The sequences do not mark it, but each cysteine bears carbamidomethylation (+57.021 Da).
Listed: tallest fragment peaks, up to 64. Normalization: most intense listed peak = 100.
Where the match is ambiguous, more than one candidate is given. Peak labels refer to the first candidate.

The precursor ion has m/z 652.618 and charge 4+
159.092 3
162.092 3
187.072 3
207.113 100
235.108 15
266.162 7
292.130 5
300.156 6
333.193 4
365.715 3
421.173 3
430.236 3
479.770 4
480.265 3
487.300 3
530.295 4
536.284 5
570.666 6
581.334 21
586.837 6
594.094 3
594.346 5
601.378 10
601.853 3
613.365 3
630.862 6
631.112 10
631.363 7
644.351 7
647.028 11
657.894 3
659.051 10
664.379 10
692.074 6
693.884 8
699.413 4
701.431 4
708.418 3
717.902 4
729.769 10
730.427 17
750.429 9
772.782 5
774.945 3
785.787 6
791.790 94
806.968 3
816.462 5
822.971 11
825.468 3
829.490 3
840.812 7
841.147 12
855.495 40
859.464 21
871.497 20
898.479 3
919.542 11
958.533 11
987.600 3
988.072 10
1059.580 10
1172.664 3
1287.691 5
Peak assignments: 601.378 [y5] | 730.427 [y6] | 365.715 [y6++] | 859.464 [y7] | 430.236 [y7++] | 958.533 [y8] | 479.770 [y8++] | 1059.580 [y9] | 530.295 [y9++] | 1172.664 [y10] | 586.837 [y10++] | 1287.691 [y11] | 644.351 [y11++] | 693.884 [y12++] | 750.429 [y13++] | 806.968 [y14++] | 855.495 [y15++] | 570.666 [y15+++] | 919.542 [y16++] | 613.365 [y16+++] | 988.072 [y17++] | 659.051 [y17+++] | 692.074 [y18+++] | 729.769 [y19+++] | 772.782 [y20+++] | 791.790 [y21+++] | 594.094 [y21++++] | 840.812 [y22+++] | 630.862 [y22++++] | 235.108 [b2] | 292.130 [b3] | 421.173 [b4] | 898.479 [b8] | 774.945 [b14++] | 825.468 [b15++] | 816.462 [b15-H2O++] | 207.113 [a2] | 187.072 [GE internal] | 266.162 [HK internal] | 300.156 [GEL internal] | 594.346 [y21++++ iso1] | 631.112 [y22++++ iso1] | 631.363 [y22++++ iso2] | 841.147 [y22+++ iso1]
Suggested sequence: SFGELVHKPLLVDLTVEEGQRLK, high, 99%
Chemical formula: C118H195N31O35
Calculated monoisotopic mass: 2606.4432 Da
Intensity explained: 80%
Cleavages seen: 18 of 22
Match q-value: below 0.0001
Protein: Mitogen-activated protein kinase kinase kinase kinase 4 (MAP4K4, O95819)
Species: Homo sapiens
Stretches of unproven order: G19-K23

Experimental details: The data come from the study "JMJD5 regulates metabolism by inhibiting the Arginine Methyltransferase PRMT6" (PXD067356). Organisms in this study: Homo sapiens and Mus musculus. Sample conditions: genotype: JMJD5 catalytically dead mutant. Proteins were proteolysed with trypsin. The instrument in this experiment was Orbitrap Fusion Lumos; ions were fragmented by HCD.